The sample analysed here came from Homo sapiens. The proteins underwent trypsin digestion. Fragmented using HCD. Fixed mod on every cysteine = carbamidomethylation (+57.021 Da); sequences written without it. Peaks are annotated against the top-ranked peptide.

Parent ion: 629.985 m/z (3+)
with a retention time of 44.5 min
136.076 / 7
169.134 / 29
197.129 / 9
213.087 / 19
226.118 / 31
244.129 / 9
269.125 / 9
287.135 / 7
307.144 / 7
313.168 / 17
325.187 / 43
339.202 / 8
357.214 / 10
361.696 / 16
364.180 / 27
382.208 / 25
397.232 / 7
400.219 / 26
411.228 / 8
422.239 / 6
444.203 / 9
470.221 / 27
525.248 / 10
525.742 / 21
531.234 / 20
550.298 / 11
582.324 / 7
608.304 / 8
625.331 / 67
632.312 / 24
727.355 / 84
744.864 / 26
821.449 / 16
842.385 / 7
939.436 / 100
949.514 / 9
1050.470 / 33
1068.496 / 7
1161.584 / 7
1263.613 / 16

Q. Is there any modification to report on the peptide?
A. Yes, it bears carbamylation on the N-terminus.

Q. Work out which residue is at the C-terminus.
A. Lysine (K).

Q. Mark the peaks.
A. 307.144 is y2 +CK, 444.203 is y3 +H, 531.234 is y4 +S, 727.355 is y6 +PV, 364.180 is y6++, 842.385 is y7 +D, 939.436 is y8 +P, 470.221 is y8++, 1263.613 is y11 +PVQ, 632.312 is y11++, 744.864 is y13++ +PQ, 287.135 is b2 +(carb)-DK, 400.219 is b3 +L, 625.331 is b5 +PQ, 313.168 is b5++, 361.696 is b6++ +P, 821.449 is b7 +V, 411.228 is b7++, 949.514 is b8 +Q, 1161.584 is b10 +PD, 1050.470 is y9-NH3, 525.248 is y9-H2O++, 525.742 is y9-NH3++, 269.125 is b2-H2O, 382.208 is b3-H2O, 608.304 is b5-NH3, 169.134 is internal PV-CO, 197.129 is internal PV, 213.087 is internal PD, 226.118 is internal PQ, 325.187 is internal QPV, 339.202 is internal LPQ, 422.239 is internal PQPV, 550.298 is internal PQPVQ

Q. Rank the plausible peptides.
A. (carb)-DKLPQPVQPDPVSHCK
Certainty: confident

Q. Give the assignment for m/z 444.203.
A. The ion y3 accounts for m/z 444.203: the last 3 residues (HCK), charge 1+.

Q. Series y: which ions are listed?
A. y2, y3, y4, y6, y7, y8, y11 and y13.

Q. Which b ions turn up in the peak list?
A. b2, b3, b5, b6, b7, b8 and b10.

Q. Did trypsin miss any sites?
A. Uncut after K2; total 1.